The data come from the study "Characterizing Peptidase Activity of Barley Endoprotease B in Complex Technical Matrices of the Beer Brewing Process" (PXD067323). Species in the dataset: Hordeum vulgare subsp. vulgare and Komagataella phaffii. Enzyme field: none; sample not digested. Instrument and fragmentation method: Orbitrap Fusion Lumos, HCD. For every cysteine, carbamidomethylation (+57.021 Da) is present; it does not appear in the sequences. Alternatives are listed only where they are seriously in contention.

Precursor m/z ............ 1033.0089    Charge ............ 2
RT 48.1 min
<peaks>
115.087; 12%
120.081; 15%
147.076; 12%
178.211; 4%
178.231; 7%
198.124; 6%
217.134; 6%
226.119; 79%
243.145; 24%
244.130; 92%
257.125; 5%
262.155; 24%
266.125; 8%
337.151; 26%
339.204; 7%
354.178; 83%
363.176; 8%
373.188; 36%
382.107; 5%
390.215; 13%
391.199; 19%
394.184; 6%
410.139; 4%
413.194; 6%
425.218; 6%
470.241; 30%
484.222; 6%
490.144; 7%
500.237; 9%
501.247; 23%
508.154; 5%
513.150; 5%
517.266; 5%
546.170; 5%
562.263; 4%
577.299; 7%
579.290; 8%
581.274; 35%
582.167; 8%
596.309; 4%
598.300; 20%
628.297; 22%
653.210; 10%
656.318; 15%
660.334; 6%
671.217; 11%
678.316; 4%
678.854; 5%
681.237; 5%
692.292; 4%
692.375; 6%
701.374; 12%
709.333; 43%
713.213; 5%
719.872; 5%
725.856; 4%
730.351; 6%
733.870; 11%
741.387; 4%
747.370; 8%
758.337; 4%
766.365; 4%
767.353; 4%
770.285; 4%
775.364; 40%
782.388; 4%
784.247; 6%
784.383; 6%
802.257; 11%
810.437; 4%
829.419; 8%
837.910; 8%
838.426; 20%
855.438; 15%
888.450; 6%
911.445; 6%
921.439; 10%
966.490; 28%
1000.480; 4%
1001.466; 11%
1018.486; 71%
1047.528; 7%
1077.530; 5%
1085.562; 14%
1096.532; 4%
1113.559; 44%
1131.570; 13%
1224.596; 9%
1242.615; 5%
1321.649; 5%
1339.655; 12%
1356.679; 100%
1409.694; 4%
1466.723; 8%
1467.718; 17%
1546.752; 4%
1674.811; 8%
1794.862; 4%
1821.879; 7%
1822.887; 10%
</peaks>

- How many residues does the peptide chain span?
  Residues: 17.

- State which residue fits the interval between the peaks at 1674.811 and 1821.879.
  That is a gap of 147.068, so it matches phenylalanine (F) (residue mass 147.068).

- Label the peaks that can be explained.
  120.081 is immonium F; 147.076 is y1; 226.119 is y2-18; 244.130 is y2; 339.204 is internal PQL; 354.178 is internal PQQ; 363.176 is internal PHQ; 373.188 is y3-18; 391.199 is y3; 394.184 is internal QHQ; 413.194 is internal HQF; 470.241 is internal PFPQ; 500.237 is internal PHQH; 501.247 is y4-18; 579.290 is internal PQQPQ; 581.274 is b5; 598.300 is internal PFPQQ; 628.297 is internal PHQHQ; 656.318 is y5; 678.854 is y11(2+); 692.375 is internal PQQPQL; 701.374 is internal PQLPHQ; 709.333 is b6; 767.353 is y6-17; 775.364 is internal PHQHQF; 784.383 is y6; 837.910 is b14(2+); 855.438 is y14(2+); 911.445 is b15(2+); 921.439 is y7; 1001.466 is y8-17; 1018.486 is y8; 1047.528 is b9; 1131.570 is y9; 1242.615 is y10-17; 1339.655 is y11-17; 1356.679 is y11; 1409.694 is b12; 1467.718 is y12-17; 1546.752 is b13; 1674.811 is b14; 1821.879 is b15; 1822.887 is b15 isotope

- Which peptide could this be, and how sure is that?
  1. (pyro)-QPFPQQPQLPHQHQFPQ, 0.99

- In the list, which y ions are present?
  y1, y2, y3, y5, y6, y7, y8, y9, y11 and y14.

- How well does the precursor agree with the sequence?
  Computed m/z 1033.0056, giving +3.2 ppm error.

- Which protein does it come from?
  Bifunctional inhibitor/plant lipid transfer protein/seed storage helical domain-containing protein (A0A8I6W3I6, Hordeum vulgare), residues 68 to 84.

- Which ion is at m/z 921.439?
  m/z 921.439 represents y7, namely the last 7 residues (HQHQFPQ), charge 1+.